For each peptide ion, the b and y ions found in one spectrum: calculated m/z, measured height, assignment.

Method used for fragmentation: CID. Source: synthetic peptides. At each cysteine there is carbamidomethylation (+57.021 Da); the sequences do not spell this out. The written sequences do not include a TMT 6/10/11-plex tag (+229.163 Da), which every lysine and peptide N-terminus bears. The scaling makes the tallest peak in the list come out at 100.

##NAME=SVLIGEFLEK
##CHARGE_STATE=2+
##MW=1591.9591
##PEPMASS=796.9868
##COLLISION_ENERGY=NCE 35
mz	Relative	annotation
317.202	15	b1
376.276	26	y1
416.271	28	b2
505.318	16	y2
529.355	65	b3
618.402	16	y3
642.439	52	b4
699.460	15	b5
765.471	35	y4
828.503	28	b6
894.513	12	y5
951.535	100	y6
975.571	17	b7
1064.619	44	y7
1088.655	14	b8
1177.703	35	y8
1217.698	26	b9
1276.771	11	y9
END

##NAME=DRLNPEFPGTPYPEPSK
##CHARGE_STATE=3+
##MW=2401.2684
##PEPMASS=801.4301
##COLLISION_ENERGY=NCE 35
mz	Relative	annotation
280.684	5	y3^2
345.197	3	b1
364.716	4	b4^2
376.276	8	y1
393.732	22	y5^2
413.243	2	b5^2
463.308	10	y2
475.263	4	y6^2
477.764	24	b6^2
501.298	1	b2
523.790	20	y7^2
551.298	38	b7^2
560.361	79	y3
574.313	3	y8^2
599.825	10	b8^2
602.824	1	y9^2
614.382	2	b3
628.335	10	b9^2
651.351	39	y10^2
678.859	50	b10^2
689.403	5	y4
724.885	9	y11^2
727.385	12	b11^2
728.425	14	b4
786.456	100	y5
789.406	4	y12^2
808.917	16	b12^2
837.932	6	y13^2
857.444	2	b13^2
921.965	40	b14^2
949.519	7	y6
951.496	1	y15^2
954.521	11	b6
1014.007	2	b16^2
1029.547	10	y16^2
1046.572	43	y7
1101.589	34	b7
1147.620	2	y8
1204.641	3	y9
1255.663	2	b9
1301.694	9	y10
1356.711	22	b10
1448.762	3	y11
1616.827	11	b12
END

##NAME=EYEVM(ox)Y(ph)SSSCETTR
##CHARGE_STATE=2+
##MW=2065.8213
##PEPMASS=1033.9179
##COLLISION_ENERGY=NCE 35
mz	Relative	annotation
359.213	34	b1
377.214	15	y3
506.257	14	y4
522.276	43	b2
585.710	2	y9^2
651.319	100	b3
659.228	3	y10^2
666.288	24	y5
750.387	78	b4
753.320	24	y6
773.284	3	y12^2
840.352	37	y7
854.815	3	y13^2
897.423	35	b5
927.384	50	y8
1140.452	23	b6
1170.413	37	y9
1227.484	14	b7
1314.516	8	b8
1317.449	34	y10
1401.548	5	b9
1416.517	39	y11
1545.560	10	y12
1561.579	3	b10
1690.622	18	b11
1708.623	21	y13
1892.717	7	b13
END

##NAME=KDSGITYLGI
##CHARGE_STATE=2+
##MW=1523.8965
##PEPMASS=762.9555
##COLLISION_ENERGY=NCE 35
mz	Relative	annotation
302.207	2	y3
480.300	12	b5^2
530.824	30	b6^2
587.428	2	b1
612.355	100	b7^2
668.897	95	b8^2
697.408	59	b9^2
702.455	13	b2
789.487	1	b3
823.456	2	y8
846.509	2	b4
959.593	9	b5
1060.640	5	b6
1223.704	4	b7
END

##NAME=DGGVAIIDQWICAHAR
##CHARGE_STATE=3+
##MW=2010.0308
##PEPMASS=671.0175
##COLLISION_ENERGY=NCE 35
mz	Relative	annotation
227.630	1	y4^2
246.156	8	y2
307.645	4	y5^2
345.197	2	b1
364.187	7	y6^2
383.215	18	y3
402.219	2	b2
454.252	25	y4
457.227	9	y7^2
459.240	2	b3
521.256	11	y8^2
558.308	26	b4
578.769	16	y9^2
614.283	90	y5
629.346	66	b5
635.311	13	y10^2
691.854	4	y11^2
727.367	86	y6
742.430	100	b6
855.514	31	b7
883.448	13	b14^2
913.446	43	y7
918.967	24	b15^2
970.541	30	b8
1041.505	11	y8
1098.599	42	b9
1156.532	22	y9
1269.616	5	y10
1284.679	6	b10
1397.763	3	b11
1628.830	1	b13
END

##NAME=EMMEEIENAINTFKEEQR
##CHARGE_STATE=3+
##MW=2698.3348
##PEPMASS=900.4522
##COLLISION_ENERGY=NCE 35
mz	Relative	annotation
303.178	21	y2
359.213	15	b1
432.220	8	y3
459.764	2	y5^2
490.253	14	b2
533.298	4	y6^2
561.263	14	y4
583.822	5	y7^2
621.294	18	b3
640.843	19	y8^2
697.385	15	y9^2
732.904	15	y10^2
750.336	33	b4
789.925	42	y11^2
854.447	20	y12^2
879.379	96	b5
910.989	9	y13^2
918.521	10	y5
975.510	24	y14^2
992.463	31	b6
1040.031	11	y15^2
1065.589	13	y6
1070.047	18	b14^2
1105.552	26	y16^2
1121.506	39	b7
1134.568	31	b15^2
1166.637	13	y7
1171.072	21	y17^2
1199.090	100	b16^2
1235.549	30	b8
1263.119	47	b17^2
1280.680	32	y8
1306.586	18	b9
1393.764	11	y9
1419.670	11	b10
1464.801	4	y10
1533.713	4	b11
1578.844	5	y11
1634.760	2	b12
1707.886	4	y12
1781.829	2	b13
END

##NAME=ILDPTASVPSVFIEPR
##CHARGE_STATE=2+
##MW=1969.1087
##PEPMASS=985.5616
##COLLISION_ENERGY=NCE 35
mz	Relative	annotation
343.254	8	b1
456.338	8	b2
571.365	87	b3
661.367	3	y5
769.466	2	b5
840.503	4	b6
927.535	6	b7
944.520	18	y8
1026.603	9	b8
1043.588	3	y9
1130.620	6	y10
1201.658	3	y11
1302.705	2	y12
1309.756	2	b11
1399.758	100	y13
1514.785	6	y14
1627.869	7	y15
1698.952	7	b14
END